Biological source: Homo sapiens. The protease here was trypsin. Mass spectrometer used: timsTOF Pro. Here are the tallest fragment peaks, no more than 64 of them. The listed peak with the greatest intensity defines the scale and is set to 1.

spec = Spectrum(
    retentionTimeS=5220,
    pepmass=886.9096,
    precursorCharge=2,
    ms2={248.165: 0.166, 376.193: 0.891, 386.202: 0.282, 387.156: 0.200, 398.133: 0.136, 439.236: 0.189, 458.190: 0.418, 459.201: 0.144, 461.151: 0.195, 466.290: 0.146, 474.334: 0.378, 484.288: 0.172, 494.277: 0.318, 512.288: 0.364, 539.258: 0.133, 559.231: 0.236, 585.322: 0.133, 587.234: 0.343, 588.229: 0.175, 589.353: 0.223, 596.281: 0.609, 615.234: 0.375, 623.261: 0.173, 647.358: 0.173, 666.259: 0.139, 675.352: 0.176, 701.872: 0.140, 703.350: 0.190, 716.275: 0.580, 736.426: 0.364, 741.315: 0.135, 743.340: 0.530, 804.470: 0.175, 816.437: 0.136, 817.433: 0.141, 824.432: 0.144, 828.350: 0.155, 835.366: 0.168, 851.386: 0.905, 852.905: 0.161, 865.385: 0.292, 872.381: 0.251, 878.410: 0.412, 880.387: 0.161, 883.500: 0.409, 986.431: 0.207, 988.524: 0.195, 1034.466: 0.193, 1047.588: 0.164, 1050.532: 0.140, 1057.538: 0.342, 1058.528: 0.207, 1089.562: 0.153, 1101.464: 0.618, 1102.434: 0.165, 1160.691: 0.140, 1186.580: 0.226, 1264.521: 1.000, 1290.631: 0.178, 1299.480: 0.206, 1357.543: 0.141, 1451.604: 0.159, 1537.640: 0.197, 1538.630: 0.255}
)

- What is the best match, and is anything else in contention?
  1. APSSDEEC(+71.04)FFDLLTK [near certain, 99%]

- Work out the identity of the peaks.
  * 248.165 = y2
* 474.334 = y4
* 589.353 = y5
* 736.426 = y6
* 883.500 = y7
* 1057.538 = y8
* 1186.580 = y9
* 851.386 = y14^2
* 458.190 = b5
* 587.234 = b6
* 716.275 = b7
* 1299.480 = b11
* 878.410 = p-17^2
* 461.151 = int(SDEE)

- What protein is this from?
  G-protein-signaling modulator 1 (GPSM1, Q86YR5), residues 490 to 504.

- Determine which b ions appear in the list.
  b5, b6, b7 and b11.

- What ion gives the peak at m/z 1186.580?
  That peak, m/z 1186.580, is y9: the last 9 residues (ECFFDLLTK), charge 1+.